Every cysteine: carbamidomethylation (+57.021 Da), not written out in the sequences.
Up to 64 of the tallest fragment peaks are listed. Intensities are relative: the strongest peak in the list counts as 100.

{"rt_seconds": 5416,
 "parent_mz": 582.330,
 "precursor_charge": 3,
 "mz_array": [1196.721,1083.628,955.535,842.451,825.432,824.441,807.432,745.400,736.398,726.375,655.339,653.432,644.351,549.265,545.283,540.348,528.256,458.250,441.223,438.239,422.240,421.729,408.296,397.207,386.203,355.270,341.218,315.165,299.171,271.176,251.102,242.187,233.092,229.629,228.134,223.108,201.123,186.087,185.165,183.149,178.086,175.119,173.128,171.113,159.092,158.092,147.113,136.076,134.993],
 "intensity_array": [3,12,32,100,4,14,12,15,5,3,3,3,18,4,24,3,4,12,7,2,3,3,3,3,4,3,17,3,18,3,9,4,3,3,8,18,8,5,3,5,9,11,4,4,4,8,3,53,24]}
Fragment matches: 842.451 is y7; 136.076 is immonium Y; 955.535 is y8; 545.283 is y4; 299.171 is internal INA; 223.108 is a2; 644.351 is y5; 745.400 is y6; 824.441 is y7-H2O; 1083.628 is y9; 458.250 is y3; 175.119 is y1; 251.102 is b2; 201.123 is internal SI; 228.134 is internal IN; 158.092 is y1-NH3; 441.223 is y3-NH3; 186.087 is internal NA; 386.203 is internal SINA; 173.128 is internal SI-CO; 549.265 is b5; 159.092 is immonium W; 825.432 is y7-NH3; 528.256 is y4-NH3; 242.187 is internal LK; 233.092 is b2-H2O; 229.629 is y3^2; 421.729 is y7^2; 355.270 is internal LKL; 1196.721 is y10; 315.165 is internal SIN
Peptide: YSINALKLPTVSPWR
Reliability: 99%
Modified residues: none
Formula: C82H129N21O21
Monoisotopic mass: 1743.9672 Da
Matched intensity: 80%
Bond coverage: 10 of 14
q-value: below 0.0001
Observed mass: 1743.968 Da
Order not fixed by the main ion series: Y1-S2, I3-A5, P13-W14

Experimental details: Sample from Cajanus cajan. Recorded for this sample: material: leaf. The digesting enzyme was trypsin. Acquisition was done on Q Exactive HF.